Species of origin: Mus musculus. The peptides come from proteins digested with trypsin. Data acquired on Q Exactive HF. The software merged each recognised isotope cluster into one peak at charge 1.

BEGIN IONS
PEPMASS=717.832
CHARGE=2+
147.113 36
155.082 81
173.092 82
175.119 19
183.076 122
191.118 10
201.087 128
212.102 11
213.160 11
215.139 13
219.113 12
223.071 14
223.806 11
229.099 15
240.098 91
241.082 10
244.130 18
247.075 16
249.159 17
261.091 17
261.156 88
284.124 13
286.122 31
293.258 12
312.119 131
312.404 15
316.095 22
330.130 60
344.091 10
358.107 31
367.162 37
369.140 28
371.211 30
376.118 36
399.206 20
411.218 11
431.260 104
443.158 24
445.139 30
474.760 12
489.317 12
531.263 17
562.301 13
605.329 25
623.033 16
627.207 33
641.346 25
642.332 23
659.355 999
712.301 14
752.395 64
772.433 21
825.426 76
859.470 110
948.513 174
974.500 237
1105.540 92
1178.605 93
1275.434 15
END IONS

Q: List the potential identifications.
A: EAEMDSIPMGLNK
Probability: 0.99
Runners-up: none in contention

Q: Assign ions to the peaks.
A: 147.113 -> y1, 173.092 -> a2, 183.076 -> b2-H2O, 201.087 -> b2, 229.099 -> PM internal, 244.130 -> y2-NH3, 247.075 -> MD internal, 261.091 -> EM internal, 261.156 -> y2, 286.122 -> PMG internal, 312.119 -> b3-H2O, 330.130 -> b3, 358.107 -> EMD-H2O internal, 376.118 -> EMD internal, 399.206 -> IPMG internal, 431.260 -> y4, 443.158 -> b4-H2O, 562.301 -> y5, 642.332 -> y6-NH3, 659.355 -> y6, 772.433 -> y7, 859.470 -> y8, 974.500 -> y9, 1105.540 -> y10

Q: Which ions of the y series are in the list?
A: y1, y2, y4, y5, y6, y7, y8, y9 and y10.

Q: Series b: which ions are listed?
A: b2 and b3.